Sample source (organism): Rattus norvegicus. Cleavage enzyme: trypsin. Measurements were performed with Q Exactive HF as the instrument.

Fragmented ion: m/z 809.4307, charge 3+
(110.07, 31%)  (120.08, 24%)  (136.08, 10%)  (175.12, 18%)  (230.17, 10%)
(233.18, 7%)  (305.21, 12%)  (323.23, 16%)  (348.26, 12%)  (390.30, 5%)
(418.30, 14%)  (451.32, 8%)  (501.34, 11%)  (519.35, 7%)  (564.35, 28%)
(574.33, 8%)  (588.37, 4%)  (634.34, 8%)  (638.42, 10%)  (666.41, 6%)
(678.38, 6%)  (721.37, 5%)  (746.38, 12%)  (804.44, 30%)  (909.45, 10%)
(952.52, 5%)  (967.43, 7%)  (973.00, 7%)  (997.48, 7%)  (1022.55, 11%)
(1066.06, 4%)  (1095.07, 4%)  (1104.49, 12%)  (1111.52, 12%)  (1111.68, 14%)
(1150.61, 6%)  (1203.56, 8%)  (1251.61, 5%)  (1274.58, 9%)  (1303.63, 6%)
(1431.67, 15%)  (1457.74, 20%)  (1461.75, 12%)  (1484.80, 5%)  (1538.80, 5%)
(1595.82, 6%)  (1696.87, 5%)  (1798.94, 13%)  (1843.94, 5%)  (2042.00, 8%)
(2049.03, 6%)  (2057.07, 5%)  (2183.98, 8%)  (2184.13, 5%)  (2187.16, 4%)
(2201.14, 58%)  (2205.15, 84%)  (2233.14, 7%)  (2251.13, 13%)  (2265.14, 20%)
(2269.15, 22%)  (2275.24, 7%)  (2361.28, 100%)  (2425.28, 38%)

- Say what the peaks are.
  175.12 y1, 564.35 y4, 1111.68 y6, 678.38 y8++, 1484.80 y9, 418.30 b1, 519.35 b2, 666.41 b3, 1595.82 y10-H2O, 1696.87 y11-CH4SO, 1843.94 y12-CH4SO, 501.34 b2-H2O, 1251.61 b8-CH4SO, 1798.94 b10-CH4SO, 390.30 a1, 638.42 a3, 120.08 imm(F), 136.08 imm(Y), 305.21 tag ion

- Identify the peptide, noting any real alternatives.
  1. [TMTpro]-LTFM[Oxidation]EEEDK[TMTpro]DLYIR (very high)